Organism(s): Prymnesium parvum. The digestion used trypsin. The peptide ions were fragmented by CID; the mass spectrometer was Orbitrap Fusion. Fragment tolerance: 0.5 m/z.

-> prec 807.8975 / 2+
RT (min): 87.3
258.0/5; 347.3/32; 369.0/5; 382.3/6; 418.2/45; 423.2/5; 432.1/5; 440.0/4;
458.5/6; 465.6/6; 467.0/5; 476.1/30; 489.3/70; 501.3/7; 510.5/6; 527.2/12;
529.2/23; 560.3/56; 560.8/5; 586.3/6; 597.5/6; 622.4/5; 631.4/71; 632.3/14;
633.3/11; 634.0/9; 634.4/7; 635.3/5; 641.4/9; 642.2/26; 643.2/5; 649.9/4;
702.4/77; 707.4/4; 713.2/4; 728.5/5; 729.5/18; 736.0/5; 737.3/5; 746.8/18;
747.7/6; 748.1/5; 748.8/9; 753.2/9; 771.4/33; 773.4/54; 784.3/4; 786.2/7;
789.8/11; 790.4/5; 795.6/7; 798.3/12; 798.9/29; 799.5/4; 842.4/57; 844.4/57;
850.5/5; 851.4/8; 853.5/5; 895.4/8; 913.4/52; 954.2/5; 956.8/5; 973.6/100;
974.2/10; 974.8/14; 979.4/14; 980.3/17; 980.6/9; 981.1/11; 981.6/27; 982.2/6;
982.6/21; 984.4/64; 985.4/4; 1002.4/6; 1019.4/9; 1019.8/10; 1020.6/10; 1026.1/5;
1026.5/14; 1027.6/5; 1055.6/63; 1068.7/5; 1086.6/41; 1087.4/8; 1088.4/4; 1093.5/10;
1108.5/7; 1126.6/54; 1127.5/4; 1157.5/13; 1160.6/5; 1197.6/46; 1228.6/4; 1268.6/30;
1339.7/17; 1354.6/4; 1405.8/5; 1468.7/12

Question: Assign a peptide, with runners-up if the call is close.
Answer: AADEAALEAAAAAAAAEK (99%)

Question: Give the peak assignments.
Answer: {"y11": 973.6, "y8": 702.4, "y7": 631.4, "y5": 489.3, "b11": 984.4, "b12": 1055.6, "b9": 842.4, "y10": 844.4, "y6": 560.3, "y9": 773.4, "b13": 1126.6, "b10": 913.4, "b14": 1197.6, "y4": 418.2, "y12": 1086.6, "b8": 771.4, "y3": 347.3, "b15": 1268.6, "p-H2O^2": 798.9, "b7": 642.2, "b6": 529.2, "b16": 1339.7, "y7 13C": 632.3, "y13": 1157.5, "b17": 1468.7, "b8-H2O": 753.2, "b10-H2O": 895.4, "y12 13C": 1087.4, "a6": 501.3, "b13-H2O": 1108.5, "b7 13C": 643.2, "b11 13C": 985.4, "b13 13C": 1127.5, "y14": 1228.6}

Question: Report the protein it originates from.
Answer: Uncharacterized protein (AB1Y20_018625, A0AB34JNS2), residues 521 to 538.